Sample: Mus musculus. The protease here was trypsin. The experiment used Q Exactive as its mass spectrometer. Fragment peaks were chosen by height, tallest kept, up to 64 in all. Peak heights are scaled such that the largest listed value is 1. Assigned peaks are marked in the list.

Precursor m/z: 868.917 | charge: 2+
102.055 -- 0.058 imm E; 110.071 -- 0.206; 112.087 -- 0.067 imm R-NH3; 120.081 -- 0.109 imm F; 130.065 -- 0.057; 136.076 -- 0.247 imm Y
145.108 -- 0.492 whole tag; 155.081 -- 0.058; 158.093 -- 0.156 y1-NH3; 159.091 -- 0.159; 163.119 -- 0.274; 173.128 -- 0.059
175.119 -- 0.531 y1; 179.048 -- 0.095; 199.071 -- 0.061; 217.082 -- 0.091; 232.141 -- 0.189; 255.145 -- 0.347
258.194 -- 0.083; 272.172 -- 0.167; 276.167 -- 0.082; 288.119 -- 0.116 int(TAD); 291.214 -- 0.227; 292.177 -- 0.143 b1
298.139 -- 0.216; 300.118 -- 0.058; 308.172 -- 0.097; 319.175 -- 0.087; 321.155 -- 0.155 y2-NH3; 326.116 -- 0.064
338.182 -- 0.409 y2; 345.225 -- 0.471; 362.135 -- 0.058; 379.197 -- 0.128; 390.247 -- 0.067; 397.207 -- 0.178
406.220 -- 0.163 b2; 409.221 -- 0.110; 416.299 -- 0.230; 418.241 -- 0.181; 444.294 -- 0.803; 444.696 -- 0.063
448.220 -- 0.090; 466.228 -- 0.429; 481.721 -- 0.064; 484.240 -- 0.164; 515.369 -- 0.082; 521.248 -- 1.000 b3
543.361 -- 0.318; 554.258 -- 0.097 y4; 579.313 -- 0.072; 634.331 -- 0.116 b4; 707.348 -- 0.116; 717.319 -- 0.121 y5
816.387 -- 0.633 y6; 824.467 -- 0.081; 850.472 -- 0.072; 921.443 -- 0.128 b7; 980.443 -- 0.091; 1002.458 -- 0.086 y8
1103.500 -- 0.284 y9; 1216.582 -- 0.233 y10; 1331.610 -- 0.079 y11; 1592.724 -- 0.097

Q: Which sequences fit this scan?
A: (itraq4)-FNDITADVYSEYR
Confidence: very high

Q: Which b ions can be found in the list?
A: b1, b2, b3, b4 and b7.